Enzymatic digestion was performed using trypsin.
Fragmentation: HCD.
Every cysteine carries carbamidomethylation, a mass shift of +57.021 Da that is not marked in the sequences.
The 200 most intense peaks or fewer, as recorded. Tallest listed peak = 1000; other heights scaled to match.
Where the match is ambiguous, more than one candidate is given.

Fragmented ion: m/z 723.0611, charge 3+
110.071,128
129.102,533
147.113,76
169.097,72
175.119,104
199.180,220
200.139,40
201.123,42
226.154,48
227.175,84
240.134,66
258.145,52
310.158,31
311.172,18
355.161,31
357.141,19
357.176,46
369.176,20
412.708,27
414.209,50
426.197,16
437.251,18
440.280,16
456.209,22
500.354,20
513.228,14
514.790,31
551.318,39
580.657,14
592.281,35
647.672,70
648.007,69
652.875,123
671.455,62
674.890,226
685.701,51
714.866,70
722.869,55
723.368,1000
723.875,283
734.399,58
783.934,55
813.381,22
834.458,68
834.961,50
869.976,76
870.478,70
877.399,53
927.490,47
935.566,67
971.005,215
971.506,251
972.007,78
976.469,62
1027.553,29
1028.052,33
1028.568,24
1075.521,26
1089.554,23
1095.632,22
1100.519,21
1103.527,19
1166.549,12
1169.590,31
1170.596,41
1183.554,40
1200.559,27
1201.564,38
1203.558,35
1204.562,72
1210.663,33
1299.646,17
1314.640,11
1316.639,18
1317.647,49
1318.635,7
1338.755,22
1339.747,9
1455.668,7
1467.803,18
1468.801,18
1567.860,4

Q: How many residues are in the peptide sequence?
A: The peptide is 20 residues long.

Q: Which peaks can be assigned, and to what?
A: 175.119 is y1 +R, 671.455 is y6, 440.280 is y8++ +HA, 1095.632 is y10 +ES, 1210.663 is y11 +D, 1338.755 is y12 +K, 1467.803 is y13 +E, 734.399 is y13++, 783.934 is y14++ +V, 834.458 is y15++ +T, 869.976 is y16++ +A, 927.490 is y17++ +D, 971.005 is y18++ +S, 647.672 is y18+++, 1027.553 is y19++ +L, 227.175 is b2 +LL, 199.180 is a2, 110.071 is imm. H, 648.007 is y18+++ M+1, 834.961 is y15++ M+1, 870.478 is y16++ M+1, 971.506 is y18++ M+1, 972.007 is y18++ M+2, 1028.052 is y19++ M+1, 1339.747 is y12 M+1, 1468.801 is y13 M+1

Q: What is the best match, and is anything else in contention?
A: LLSDATVEKDESHAGKVVLR
Posterior probability: 99%
Other contenders: none